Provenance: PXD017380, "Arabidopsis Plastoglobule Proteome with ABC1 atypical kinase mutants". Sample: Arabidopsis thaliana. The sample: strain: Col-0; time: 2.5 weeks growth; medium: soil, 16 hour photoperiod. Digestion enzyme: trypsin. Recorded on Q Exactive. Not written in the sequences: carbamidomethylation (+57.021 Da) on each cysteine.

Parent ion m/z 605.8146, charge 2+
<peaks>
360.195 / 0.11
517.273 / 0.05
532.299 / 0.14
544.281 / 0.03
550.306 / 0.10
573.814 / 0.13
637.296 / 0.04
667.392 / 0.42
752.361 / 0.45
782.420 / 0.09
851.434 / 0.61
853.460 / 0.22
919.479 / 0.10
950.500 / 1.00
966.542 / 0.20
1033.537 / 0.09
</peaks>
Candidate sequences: {"IM[Oxidation]VVSDEVFR": 0.90}
Modifications: oxidation on M2 | Calculated mass: 1209.6064 Da | Precursor error: +6.8 ppm | Intensity explained: 70% | Backbone bonds with an ion: 4 of 9
Explained peaks: 360.195 b3; 532.299 y4-H2O; 550.306 y4; 573.814 p-CH4SO++; 752.361 y6; 851.434 y7; 950.500 y8; 1033.537 y9-CH4SO